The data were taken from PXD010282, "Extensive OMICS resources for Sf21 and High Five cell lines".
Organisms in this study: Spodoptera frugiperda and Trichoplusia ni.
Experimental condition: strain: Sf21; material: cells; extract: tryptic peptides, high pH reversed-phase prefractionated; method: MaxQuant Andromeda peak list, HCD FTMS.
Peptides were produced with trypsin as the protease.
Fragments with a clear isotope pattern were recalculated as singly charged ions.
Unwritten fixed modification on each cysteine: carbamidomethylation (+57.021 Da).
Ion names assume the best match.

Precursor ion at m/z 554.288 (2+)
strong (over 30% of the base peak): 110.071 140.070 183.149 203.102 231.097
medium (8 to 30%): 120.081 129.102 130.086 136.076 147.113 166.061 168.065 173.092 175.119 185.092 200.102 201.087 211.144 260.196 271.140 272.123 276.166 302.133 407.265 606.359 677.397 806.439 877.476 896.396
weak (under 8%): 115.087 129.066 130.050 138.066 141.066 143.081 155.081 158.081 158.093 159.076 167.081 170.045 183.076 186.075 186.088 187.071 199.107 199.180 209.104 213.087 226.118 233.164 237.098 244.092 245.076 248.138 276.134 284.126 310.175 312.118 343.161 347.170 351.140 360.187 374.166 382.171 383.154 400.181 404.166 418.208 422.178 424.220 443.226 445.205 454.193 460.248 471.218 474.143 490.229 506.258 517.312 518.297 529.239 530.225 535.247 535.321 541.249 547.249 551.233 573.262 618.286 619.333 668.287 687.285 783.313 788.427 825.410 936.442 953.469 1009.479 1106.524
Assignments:
- 147.113: y1+
- 260.196: y2+
- 407.265: y3+
- 535.321: y4+
- 606.359: y5+
- 677.397: y6+
- 806.439: y7+
- 877.476: y8+
- 231.097: b2+
- 302.133: b3+
- 129.102: y1-H2O+
- 130.086: y1-NH3+
- 517.312: y4-H2O+
- 518.297: y4-NH3+
- 788.427: y7-H2O+
- 213.087: b2-H2O+
- 284.126: b3-H2O+
- 203.102: a2+
- 271.140: internal AAQ
- 272.123: internal AEA
- 343.161: internal AEAA
- 347.170: internal AQF
- 400.181: internal EAAQ
- 418.208: internal AAQF
- 120.081: immonium F
Putative IDs:
* TEAEAAQFIK [0.99]
Modified residues: none; Share of listed intensity explained: 46%; Observed mass: 1106.561 Da; Order not shown by the fragments: T1-E2